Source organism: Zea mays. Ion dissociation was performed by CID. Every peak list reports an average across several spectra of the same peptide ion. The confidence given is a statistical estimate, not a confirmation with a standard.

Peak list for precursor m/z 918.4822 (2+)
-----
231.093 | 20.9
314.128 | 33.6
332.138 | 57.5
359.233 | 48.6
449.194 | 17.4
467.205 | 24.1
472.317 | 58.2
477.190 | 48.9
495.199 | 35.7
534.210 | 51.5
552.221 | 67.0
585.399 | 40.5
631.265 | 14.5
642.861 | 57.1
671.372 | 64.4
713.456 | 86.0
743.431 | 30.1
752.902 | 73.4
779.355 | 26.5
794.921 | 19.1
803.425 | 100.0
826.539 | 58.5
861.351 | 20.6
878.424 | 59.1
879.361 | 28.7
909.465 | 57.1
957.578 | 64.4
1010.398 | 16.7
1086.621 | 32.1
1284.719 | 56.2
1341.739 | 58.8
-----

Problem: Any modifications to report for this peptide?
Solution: Nope.

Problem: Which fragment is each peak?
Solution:
ion	m/z
b_2	231.093
b_3-H2O	314.128
b_3	332.138
y_3	359.233
a_4	467.205
y_4	472.317
b_4-H2O	477.190
b_4	495.199
b_5-H2O	534.210
b_5	552.221
y_5	585.399
b_6-H2O	631.265
y_11²⁺	642.861
y_12²⁺	671.372
y_6	713.456
y_13²⁺	752.902
y_14²⁺	803.425
y_7	826.539
b_8-H2O	861.351
b_8	879.361
precursor-H2O²⁺	909.465
y_8	957.578
b_9	1010.398
y_9	1086.621
y_11	1284.719
y_12	1341.739

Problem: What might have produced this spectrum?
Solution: TETYGPTEMIQILAIR
Match confidence: confident, 99%